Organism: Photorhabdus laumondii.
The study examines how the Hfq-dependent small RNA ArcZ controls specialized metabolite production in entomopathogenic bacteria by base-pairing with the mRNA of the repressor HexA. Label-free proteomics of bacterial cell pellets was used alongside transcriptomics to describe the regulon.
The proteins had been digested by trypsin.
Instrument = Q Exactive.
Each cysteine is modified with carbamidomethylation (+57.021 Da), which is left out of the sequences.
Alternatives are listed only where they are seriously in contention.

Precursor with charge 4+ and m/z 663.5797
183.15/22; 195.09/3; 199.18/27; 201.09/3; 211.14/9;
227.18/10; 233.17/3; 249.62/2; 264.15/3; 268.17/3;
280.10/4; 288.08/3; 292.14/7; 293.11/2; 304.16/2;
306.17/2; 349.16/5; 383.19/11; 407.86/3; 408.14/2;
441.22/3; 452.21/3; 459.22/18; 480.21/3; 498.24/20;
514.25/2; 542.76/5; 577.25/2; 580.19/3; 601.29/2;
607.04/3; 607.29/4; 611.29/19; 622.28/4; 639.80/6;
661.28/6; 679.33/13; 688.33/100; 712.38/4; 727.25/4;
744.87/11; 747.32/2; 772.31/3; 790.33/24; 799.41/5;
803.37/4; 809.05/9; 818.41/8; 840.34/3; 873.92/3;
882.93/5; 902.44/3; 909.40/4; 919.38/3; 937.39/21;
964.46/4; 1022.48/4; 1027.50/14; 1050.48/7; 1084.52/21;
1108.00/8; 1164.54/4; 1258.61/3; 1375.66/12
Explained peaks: 688.33 [y13++], 199.18 [a2], 183.15 [int(LP-CO)], 1084.52 [y10], 611.29 [y11++], 459.22 [y13+++], 1027.50 [y9], 679.33 [y13-H2O++], 1375.66 [y13], 744.87 [y14++], 383.19 [int(PLGD)], 227.18 [b2], 809.05 [y22+++], 211.14 [int(LP)], 818.41 [y15++], 1108.00 [y20++], 292.14 [int(PGH)], 661.28 [int(PLGDDY)], 639.80 [y12++], 542.76 [y10++], 349.16 [int(PGHG)], 799.41 [y7], 882.93 [y16++], 607.29 [y22++++ isotope], 1164.54 [y21++], 712.38 [y6], 964.46 [y17++], 195.09 [int(GH)], 288.08 [int(GDD)], 441.22 [y3], 873.92 [y16-H2O++], 607.04 [y22++++], 407.86 [y11+++], 268.17 [int(PLG)], 408.14 [int(DYE)], 249.62 [y4++], 306.17 [y5++], 514.25 [y9++], 304.16 [y2], 293.11 [int(YE)], 577.25 [int(PGHGPM)]
ID: LLPLGDDYEFIPGHGPMSTLGHER 0.99
PTMs: none
Theoretical neutral mass: 2650.2850 Da
Error: +1.8 ppm
Backbone bonds with an ion: 18 of 23
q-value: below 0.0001
Protein match: MBL fold metallo-hydrolase (GPY51_00355, A0A6L9JKT5)
Residues: 179-202
Taxon: Photorhabdus laumondii
Precursor neutral mass: 2650.290 Da
Stretches of unproven order: G5-D7, P16-M17, E23-R24